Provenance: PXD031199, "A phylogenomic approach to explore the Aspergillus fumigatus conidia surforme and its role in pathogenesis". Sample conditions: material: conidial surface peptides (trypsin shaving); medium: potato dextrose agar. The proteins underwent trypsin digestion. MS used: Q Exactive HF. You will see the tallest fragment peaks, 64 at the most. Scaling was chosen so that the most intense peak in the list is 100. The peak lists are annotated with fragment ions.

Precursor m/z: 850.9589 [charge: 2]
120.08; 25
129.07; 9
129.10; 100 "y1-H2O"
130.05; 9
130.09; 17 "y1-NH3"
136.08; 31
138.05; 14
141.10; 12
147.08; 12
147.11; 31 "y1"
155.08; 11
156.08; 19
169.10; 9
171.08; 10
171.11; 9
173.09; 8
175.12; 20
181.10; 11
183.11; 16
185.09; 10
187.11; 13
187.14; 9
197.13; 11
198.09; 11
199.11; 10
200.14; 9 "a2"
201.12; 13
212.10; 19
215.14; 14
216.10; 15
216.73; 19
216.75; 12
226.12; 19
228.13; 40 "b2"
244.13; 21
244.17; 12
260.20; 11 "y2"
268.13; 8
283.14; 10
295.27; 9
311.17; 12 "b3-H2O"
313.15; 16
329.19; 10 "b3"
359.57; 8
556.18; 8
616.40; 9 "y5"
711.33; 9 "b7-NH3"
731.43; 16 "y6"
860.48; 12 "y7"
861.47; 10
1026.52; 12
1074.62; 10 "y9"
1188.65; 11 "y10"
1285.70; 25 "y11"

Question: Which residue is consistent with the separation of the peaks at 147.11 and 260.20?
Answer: The spacing of 113.09 matches leucine or isoleucine (L/I), whose residue mass is 113.08.

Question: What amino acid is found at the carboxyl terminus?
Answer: K (lysine).

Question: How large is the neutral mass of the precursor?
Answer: Take the m/z, subtract 1.00728, multiply what remains by 2, and you get 1699.903 Da.

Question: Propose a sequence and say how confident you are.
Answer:
1) LNTSPNTIEDKDILK, 0.99

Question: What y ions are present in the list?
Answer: y1, y2, y5, y6, y7, y9, y10 and y11.

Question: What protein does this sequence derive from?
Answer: Uncharacterized protein (IFM46972_08872, A0A8H3PAG9, Aspergillus udagawae), residues 69 to 83; number of other genes with the same peptide: 2.

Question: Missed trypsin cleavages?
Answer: 1, after K11.

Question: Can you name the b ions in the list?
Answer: b2 and b3.